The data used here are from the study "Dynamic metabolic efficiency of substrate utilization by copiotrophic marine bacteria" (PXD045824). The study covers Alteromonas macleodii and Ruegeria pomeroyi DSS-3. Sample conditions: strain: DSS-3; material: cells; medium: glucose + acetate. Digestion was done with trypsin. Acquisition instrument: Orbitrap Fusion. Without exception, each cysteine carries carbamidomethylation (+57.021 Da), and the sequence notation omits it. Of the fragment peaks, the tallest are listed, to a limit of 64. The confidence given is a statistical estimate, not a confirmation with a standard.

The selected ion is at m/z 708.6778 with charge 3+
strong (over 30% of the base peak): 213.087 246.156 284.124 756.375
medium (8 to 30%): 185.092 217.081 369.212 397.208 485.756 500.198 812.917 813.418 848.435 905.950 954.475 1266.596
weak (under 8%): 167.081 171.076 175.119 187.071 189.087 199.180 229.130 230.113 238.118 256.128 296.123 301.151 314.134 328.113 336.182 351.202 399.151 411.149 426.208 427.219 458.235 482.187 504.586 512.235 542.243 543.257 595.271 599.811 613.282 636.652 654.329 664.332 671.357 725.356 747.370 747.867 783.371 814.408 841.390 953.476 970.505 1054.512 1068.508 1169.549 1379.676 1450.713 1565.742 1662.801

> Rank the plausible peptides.
TDPDALPSEIDGLEGRPDAR (prob. 0.99)

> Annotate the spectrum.
167.081 internal-PS-H2O, 175.119 y1, 185.092 internal-PS, 187.071 internal-DA, 189.087 a2, 213.087 internal-DP, 217.081 b2, 229.130 y2-NH3, 246.156 y2, 284.124 internal-PDA, 296.123 b3-H2O, 314.134 b3, 328.113 internal-DPD, 336.182 y6 2+, 369.212 internal-ALPS, 397.208 internal-PDAL, 399.151 internal-DPDA, 411.149 b4-H2O, 426.208 internal-GRPD, 427.219 internal-LPSE, 458.235 y4, 482.187 b5-H2O, 485.756 y9 2+, 500.198 b5, 542.243 internal-PSEID, 595.271 b6-H2O, 599.811 y11 2+, 613.282 b6, 636.652 y18 3+, 654.329 y6-NH3, 664.332 y12 2+, 671.357 y6, 747.370 y14-H2O 2+, 747.867 y14-NH3 2+, 756.375 y14 2+, 783.371 y7-NH3, 812.917 y15 2+, 813.418 y15 2+ isotope, 848.435 y16 2+, 905.950 y17 2+, 953.476 y9-NH3, 954.475 y18 2+, 970.505 y9, 1068.508 y10-NH3